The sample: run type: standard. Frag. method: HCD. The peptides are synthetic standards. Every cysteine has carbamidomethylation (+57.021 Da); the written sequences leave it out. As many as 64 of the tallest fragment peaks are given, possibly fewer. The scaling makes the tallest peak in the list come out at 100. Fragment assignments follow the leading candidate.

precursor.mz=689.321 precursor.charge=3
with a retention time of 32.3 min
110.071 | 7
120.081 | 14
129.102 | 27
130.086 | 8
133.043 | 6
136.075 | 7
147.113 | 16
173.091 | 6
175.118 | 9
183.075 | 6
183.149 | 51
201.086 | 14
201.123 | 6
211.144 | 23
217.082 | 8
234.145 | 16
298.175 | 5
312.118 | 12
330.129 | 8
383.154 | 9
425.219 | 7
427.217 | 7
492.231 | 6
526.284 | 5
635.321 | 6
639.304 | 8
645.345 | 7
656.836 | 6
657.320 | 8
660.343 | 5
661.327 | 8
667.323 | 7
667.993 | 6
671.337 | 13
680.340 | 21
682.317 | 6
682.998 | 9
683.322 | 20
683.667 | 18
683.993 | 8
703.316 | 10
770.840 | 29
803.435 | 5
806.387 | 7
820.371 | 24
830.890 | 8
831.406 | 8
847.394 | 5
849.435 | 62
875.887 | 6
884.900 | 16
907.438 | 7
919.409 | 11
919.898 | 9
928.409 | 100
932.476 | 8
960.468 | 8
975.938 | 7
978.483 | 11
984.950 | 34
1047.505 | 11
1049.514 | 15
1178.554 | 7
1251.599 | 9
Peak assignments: 147.113: y(1) | 234.145: y(2) | 803.435: y(7) | 932.476: y(8) | 1047.505: y(9) | 1251.599: y(11) | 770.840: y(13)^2+ | 820.371: y(14)^2+ | 884.900: y(15)^2+ | 928.409: y(16)^2+ | 984.950: y(17)^2+ | 211.144: b(2) | 298.175: b(3) | 427.217: b(4) | 526.284: b(5) | 129.102: y(1)-H2O | 130.086: y(1)-NH3 | 682.317: y(12)-NH3^2+ | 875.887: y(15)-H2O^2+ | 919.409: y(16)-H2O^2+ | 919.898: y(16)-NH3^2+ | 975.938: y(17)-H2O^2+ | 183.149: a(2) | 683.322: precursor-H2O^3+ | 201.123: int(LS) | 217.082: int(SE) | 120.081: imm F | 133.043: imm C(cam)
Rank 1: PLSEVCEGFDEEGRNISK - very strong, 99%
Modified residues: only the fixed ones
Chemical formula: C86H136N24O33S
Share of listed intensity explained: 57%
Bonds covered: 11 of 17